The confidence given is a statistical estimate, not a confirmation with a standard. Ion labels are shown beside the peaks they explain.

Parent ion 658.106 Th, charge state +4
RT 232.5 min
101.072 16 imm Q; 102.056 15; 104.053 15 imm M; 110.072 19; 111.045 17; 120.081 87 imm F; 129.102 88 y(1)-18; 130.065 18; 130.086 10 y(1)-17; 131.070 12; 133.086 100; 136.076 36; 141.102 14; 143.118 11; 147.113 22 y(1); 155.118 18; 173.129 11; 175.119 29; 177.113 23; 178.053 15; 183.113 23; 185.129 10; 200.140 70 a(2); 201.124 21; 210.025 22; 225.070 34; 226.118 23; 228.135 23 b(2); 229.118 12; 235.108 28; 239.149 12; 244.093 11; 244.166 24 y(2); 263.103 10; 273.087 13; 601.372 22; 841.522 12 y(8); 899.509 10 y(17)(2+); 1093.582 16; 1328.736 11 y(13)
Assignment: NLDFQDVLDKLADMGIAIRVASPK [strong]
PTMs: none
Chemical formula: C116H193N31O36S
Calculated monoisotopic mass: 2628.3945 Da
Intensity explained: 39%
Cleavages seen: 6 of 23
From protein: RNA-splicing ligase RtcB homolog (RTCB, Q9Y3I0)
Measured neutral mass: 2628.395 Da
Order not shown by the fragments: N1-L2, D3-V7, L8-L11, A12-I16, A17-S22

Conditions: Sample from Homo sapiens. For digestion, trypsin was used. Fragmentation was done with HCD.